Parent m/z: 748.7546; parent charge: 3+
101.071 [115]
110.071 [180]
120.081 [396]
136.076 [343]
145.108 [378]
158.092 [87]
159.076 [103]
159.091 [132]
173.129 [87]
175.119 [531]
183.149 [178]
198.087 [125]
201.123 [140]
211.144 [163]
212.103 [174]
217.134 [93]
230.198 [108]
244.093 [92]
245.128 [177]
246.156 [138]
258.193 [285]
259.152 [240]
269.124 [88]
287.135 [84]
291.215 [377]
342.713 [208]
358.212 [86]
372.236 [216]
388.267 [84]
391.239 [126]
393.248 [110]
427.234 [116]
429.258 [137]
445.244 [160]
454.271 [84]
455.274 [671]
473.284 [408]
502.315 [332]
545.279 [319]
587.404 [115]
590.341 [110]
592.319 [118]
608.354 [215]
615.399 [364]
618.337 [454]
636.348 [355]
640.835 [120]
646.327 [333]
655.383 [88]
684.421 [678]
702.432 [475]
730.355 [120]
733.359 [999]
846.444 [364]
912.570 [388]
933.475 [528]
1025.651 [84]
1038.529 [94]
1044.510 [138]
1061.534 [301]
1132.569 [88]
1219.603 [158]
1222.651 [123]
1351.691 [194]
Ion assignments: immonium Q at 101.071 | immonium F at 120.081 | cleaved tag at 145.108 | y1-NH3 at 158.092 | internal SA at 159.076 | internal IS-CO at 173.129 | y1 at 175.119 | internal PL-CO at 183.149 | internal IS at 201.123 | internal PL at 211.144 | internal PF-CO at 217.134 | a1 at 230.198 | internal PF at 245.128 | y2 at 246.156 | b1 at 258.193 | internal SAQ-H2O at 269.124 | internal SAQ at 287.135 | internal PFI at 358.212 | internal PFIS at 445.244 | b3 at 502.315 | y5 at 545.279 | a4 at 587.404 | b4 at 615.399 | y6 at 646.327 | internal PFISPL at 655.383 | b5-H2O at 684.421 | b5 at 702.432 | y7 at 733.359 | y8 at 846.444 | b7 at 912.570 | y9 at 933.475 | b8 at 1025.651 | y10-NH3 at 1044.510 | y10 at 1061.534 | y11 at 1132.569 | y12 at 1219.603
Candidate peptides:
#1 [iTRAQ4plex]-IPFISPLLSAQSISTGNQAR: very strong
Calculated mass: 2243.2396 Da; Precursor mass error: +1.1 ppm; Explained intensity: 62%; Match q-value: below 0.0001; Neutral mass: 2243.242 Da

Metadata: Source organism: Mus musculus. Conditions of this sample: material: sperm; itraq mix: Cmtm4 knockout and wild type. Enzyme: trypsin. The instrument was Q Exactive.